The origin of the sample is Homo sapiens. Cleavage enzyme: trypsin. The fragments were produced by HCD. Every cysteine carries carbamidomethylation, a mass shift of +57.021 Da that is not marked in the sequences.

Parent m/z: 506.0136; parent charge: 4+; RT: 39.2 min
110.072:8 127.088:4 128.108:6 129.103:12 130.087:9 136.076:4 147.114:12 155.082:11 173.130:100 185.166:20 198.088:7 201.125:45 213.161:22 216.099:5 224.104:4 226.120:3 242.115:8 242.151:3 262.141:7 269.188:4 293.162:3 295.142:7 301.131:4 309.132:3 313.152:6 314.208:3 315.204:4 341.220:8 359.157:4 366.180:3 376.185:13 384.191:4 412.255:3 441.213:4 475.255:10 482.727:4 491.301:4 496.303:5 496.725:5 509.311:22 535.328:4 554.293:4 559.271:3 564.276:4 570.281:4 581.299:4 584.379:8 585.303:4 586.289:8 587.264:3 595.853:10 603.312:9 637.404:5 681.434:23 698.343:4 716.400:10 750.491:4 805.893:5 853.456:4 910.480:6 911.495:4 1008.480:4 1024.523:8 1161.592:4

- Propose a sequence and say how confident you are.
  SIIPGSAAYHNGHIQVNDK
How sure: near certain, 99%

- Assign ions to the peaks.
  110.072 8 imm H
127.088 4 int PG-CO
128.108 6 unknown
129.103 12 y1-H2O
130.087 9 y1-NH3
136.076 4 imm Y
147.114 12 y1
155.082 11 int PG
173.130 100 a2
185.166 20 unknown
198.088 7 int GSA-H2O
201.125 45 b2
213.161 22 unknown
216.099 5 int GSA
224.104 4 int PGS-H2O
226.120 3 unknown
242.115 8 int PGS
242.151 3 int IQ
262.141 7 y2
269.188 4 unknown
293.162 3 unknown
295.142 7 unknown
301.131 4 int YH
309.132 3 int HNG
313.152 6 int PGSA
314.208 3 b3
315.204 4 unknown
341.220 8 int IQV
359.157 4 y3-NH3
366.180 3 unknown
376.185 13 y3
384.191 4 int PGSAA
412.255 3 unknown
441.213 4 unknown
475.255 10 y4
482.727 4 unknown
491.301 4 unknown
496.303 5 unknown
496.725 5 unknown
509.311 22 unknown
535.328 4 unknown
554.293 4 unknown
559.271 3 unknown
564.276 4 unknown
570.281 4 unknown
581.299 4 y10++
584.379 8 unknown
585.303 4 y5-H2O
586.289 8 y5-NH3
587.264 3 unknown
595.853 10 unknown
603.312 9 y5
637.404 5 unknown
681.434 23 unknown
698.343 4 y12++
716.400 10 y6
750.491 4 unknown
805.893 5 y15++
853.456 4 y7
910.480 6 y8
911.495 4 unknown
1008.480 4 unknown
1024.523 8 y9
1161.592 4 y10